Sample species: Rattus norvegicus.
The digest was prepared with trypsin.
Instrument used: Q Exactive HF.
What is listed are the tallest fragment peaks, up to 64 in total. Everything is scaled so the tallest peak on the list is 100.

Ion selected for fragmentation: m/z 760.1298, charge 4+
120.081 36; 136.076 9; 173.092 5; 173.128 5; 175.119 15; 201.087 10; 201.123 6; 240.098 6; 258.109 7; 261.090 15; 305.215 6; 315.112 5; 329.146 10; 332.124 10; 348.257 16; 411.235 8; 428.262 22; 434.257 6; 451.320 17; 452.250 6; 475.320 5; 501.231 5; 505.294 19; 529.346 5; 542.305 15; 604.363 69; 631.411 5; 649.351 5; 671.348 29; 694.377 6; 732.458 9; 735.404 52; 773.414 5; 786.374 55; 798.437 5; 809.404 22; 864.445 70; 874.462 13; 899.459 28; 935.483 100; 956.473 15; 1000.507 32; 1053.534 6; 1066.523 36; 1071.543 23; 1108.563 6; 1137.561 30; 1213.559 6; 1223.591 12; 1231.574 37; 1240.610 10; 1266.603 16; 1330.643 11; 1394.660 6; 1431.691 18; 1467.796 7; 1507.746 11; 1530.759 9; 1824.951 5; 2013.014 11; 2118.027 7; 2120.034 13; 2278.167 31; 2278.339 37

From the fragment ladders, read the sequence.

The neutral mass is 3036.490 Da for the 4+ precursor at m/z 760.1298.

y ions in order from the C-terminus, measured from water plus a proton (19.018):
y1 175.119: +156.101 = R
y? 428.262: +253.143 = a gap that could be P + R
y? 542.305: +114.043 = N
y? 671.348: +129.043 = E
y? 786.374: +115.026 = D
y? 899.459: +113.085 = L/I
y? 1000.507: +101.048 = T
y? 1071.543: +71.036 = A
y? 1231.574: +160.031 = C(+57.02)
y? 1330.643: +99.069 = V
y? 1431.691: +101.048 = T
y? 1530.759: +99.068 = V
Subtract the last y ion from the whole peptide (MH+): 1506.74 = residues not identified by this step

Beginning at a proton (1.007), read the b ions from the N-terminus:
b1 434.257: +433.250 = E with the terminal +304.21
b2 505.294: +71.037 = A
b3 604.363: +99.069 = V
b4 735.404: +131.041 = M
b5 864.445: +129.041 = E
b6 935.483: +71.038 = A
b7 1066.523: +131.040 = M
b8 1137.561: +71.038 = A
b9 1266.603: +129.042 = E
b10 1394.660: +128.057 = Q
b11 1507.746: +113.086 = L/I

So far the sequence reads (tmtpro)-EAVMEAMAEQLVTVC(cam)ATLDEN{253.143}R, with masses in place of the unread parts. I and L are not distinguished.

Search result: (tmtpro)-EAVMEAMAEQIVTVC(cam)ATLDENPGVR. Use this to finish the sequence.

The gap of 253.143 is PGV, calculated 253.143.
Its calculated mass is 3036.489 Da, and the precursor gives 3036.490.

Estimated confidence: 0.99
Identified fragments: 935.483 (b6), 864.445 (b5), 604.363 (b3), 786.374 (y7), 735.404 (b4), 1231.574 (y11), 1066.523 (b7), 1000.507 (y9), 1137.561 (b8), 671.348 (y6), 899.459 (y8), 1071.543 (y10), 428.262 (y4), 505.294 (b2), 1431.691 (y13), 1266.603 (b9), 542.305 (y5), 175.119 (y1), 261.090 (int ME), 1330.643 (y12), 1507.746 (b11), 201.087 (int EA), 329.146 (int AEQ), 1530.759 (y14), 411.235 (y4-NH3), 258.109 (int EQ), 201.123 (int VT), 305.215 (tag ion), 1053.534 (y10-H2O), 1213.559 (y11-H2O), 434.257 (b1), 240.098 (int EQ-H2O), 1394.660 (b10), 173.128 (int VT-CO), 173.092 (int AT)